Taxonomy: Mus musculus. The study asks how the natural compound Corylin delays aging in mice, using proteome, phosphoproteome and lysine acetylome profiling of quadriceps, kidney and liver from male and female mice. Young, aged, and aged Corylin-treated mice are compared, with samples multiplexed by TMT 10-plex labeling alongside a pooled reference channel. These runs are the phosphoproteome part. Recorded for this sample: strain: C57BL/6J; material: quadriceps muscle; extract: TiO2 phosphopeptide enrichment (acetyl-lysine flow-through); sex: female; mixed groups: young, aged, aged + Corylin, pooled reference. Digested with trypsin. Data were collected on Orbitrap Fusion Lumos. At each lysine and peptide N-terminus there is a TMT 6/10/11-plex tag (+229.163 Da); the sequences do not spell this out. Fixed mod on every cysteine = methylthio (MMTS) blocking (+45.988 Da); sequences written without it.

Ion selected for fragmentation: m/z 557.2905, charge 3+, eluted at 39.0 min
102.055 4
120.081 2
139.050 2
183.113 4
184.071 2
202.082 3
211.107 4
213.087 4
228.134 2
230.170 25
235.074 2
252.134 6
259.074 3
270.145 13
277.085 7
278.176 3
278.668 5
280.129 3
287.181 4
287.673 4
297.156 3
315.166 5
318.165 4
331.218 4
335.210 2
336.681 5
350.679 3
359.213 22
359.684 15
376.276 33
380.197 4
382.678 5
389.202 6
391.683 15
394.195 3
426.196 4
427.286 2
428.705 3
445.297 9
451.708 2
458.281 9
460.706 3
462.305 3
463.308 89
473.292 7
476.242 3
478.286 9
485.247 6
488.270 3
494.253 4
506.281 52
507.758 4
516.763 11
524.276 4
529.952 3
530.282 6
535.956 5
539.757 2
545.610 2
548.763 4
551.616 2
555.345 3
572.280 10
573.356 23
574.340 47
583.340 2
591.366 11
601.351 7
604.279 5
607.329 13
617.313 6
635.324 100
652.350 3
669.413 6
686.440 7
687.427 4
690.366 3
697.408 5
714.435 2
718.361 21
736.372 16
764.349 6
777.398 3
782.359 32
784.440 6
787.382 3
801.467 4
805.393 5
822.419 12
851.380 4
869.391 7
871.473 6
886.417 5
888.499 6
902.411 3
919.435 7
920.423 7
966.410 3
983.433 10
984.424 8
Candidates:
#1 EFEM[Oxidation]SNLQ[Ammonia-loss]SK [50%]
#2 EFEM[Oxidation]SN[Ammonia-loss]LQSK [10%]
#3 anything else [40%]
Neutral mass: 1668.850 Da
Identified fragments for the leading candidate: E immonium at 102.055, F immonium at 120.081, int SN-H2O at 184.071, int SN at 202.082, int NL at 228.134, whole tag at 230.170, int M[Oxidation]S at 235.074, int EM[Oxidation]-H2O at 259.074, int EM[Oxidation] at 277.085, y3-H2O^2 at 278.668, y3^2 at 287.673, int SNL-H2O at 297.156, int SNL at 315.166, a1 at 331.218, y4-H2O^2 at 335.210, b1 at 359.213, y1 at 376.276, int SNLQ[Ammonia-loss] at 426.196, y2-H2O at 445.297, y2 at 463.308, a2 at 478.286, b2-H2O at 488.270, b2 at 506.281, parent-CH4SO^3 at 535.956, parent-NH3^3 at 551.616, y3 at 574.340, a3 at 607.329, b3-H2O at 617.313, b3 at 635.324, y4-H2O at 669.413, y4 at 687.427, b4-CH4SO at 718.361, b4-H2O at 764.349, b4 at 782.359, y5-NH3 at 784.440, y5 at 801.467, b5-CH4SO at 805.393, b5-H2O at 851.380, b5 at 869.391, y6-NH3 at 871.473, y6 at 888.499, b6-CH4SO at 919.435, b6-NH3 at 966.410, b6 at 983.433